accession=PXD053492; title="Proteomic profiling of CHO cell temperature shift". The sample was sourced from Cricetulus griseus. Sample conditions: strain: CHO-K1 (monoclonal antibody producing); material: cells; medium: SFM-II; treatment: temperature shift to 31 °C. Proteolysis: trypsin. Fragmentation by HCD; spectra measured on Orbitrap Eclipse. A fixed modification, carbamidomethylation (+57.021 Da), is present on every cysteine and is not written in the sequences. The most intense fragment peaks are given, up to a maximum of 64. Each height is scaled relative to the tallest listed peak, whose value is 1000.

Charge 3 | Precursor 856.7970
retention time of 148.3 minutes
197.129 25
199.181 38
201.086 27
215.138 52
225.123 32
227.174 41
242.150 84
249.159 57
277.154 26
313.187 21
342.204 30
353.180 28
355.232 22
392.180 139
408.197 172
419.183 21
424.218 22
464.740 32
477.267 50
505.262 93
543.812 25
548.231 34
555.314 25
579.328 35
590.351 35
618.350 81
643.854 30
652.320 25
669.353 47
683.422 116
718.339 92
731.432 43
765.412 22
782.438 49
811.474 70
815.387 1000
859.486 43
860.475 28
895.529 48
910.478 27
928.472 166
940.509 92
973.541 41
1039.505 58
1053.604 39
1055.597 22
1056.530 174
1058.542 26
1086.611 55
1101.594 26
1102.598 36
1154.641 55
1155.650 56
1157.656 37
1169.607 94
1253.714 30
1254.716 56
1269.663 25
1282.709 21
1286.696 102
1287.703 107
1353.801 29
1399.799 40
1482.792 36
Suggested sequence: LYDIILQNLAELLQLPGLEEDR [99%]
Mods: none; Precursor mass error: -6.0 ppm; Explained intensity: 72%; Neutral mass: 2567.369 Da; Stretches of unproven order: L1-Y2, G17-L18, E20-R22
Peak assignments: 419.18 -> y3, 548.23 -> y4, 718.34 -> y6, 815.39 -> y7, 408.20 -> y7(2+), 928.47 -> y8, 464.74 -> y8(2+), 1056.53 -> y9, 1169.61 -> y10, 1282.71 -> y11, 1482.79 -> y13, 277.15 -> b2, 392.18 -> b3, 505.26 -> b4, 618.35 -> b5, 731.43 -> b6, 859.49 -> b7, 973.54 -> b8, 1086.61 -> b9, 1157.66 -> b10, 1286.70 -> b11, 1399.80 -> b12, 1039.51 -> y9-NH3, 1269.66 -> b11-NH3, 249.16 -> a2, 477.27 -> a4, 590.35 -> a5, 199.18 -> int II-CO, 201.09 -> int AE, 227.17 -> int II, 242.15 -> int LQ, 342.20 -> int DII, 355.23 -> int ILQ, 1287.70 -> b11 iso1
Further peaks fit a co-eluting peptide: ELQALYALQALVVTLEQPANLLR (3+, m/z 856.16): 555.31 -> b5, 683.42 -> y6, 811.47 -> y7, 1053.60 -> y9, 1101.59 -> b10, 1253.71 -> y11